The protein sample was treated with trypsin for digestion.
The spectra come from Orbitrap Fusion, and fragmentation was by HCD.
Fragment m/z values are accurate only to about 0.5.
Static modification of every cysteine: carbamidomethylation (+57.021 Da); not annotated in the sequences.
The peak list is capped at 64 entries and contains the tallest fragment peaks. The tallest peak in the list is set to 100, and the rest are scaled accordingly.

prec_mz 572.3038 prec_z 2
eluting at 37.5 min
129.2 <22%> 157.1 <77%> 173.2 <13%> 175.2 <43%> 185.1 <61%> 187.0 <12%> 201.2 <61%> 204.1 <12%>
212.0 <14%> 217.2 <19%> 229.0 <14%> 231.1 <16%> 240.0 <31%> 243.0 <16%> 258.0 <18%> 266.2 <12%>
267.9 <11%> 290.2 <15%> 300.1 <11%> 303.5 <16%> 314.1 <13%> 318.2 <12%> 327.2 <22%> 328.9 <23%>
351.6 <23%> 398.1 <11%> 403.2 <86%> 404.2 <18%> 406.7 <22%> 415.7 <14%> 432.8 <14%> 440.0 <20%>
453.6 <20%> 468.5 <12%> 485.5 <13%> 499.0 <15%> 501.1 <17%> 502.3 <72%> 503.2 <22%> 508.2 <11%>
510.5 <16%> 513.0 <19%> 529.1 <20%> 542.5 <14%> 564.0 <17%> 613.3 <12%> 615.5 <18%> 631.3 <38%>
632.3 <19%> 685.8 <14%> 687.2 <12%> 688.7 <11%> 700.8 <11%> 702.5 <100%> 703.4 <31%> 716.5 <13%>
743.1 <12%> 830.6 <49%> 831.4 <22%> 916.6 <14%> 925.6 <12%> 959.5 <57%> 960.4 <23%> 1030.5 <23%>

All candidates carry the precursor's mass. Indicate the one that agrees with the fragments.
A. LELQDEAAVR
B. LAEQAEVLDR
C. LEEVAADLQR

Answer: B
Ion types: b and y; matched: 3 for A, 14 for B and 6 for C.

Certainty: very high
What each peak is: {"157.1": "a(2)", "175.2": "y(1)", "185.1": "b(2)", "290.2": "y(2)", "403.2": "y(3)", "404.2": "y(3) iso1", "502.3": "y(4)", "503.2": "y(4) iso1", "613.3": "y(5)-H2O", "631.3": "y(5)", "632.3": "y(5) iso1", "702.5": "y(6)", "703.4": "y(6) iso1", "830.6": "y(7)", "959.5": "y(8)", "960.4": "y(8) iso1", "1030.5": "y(9)"}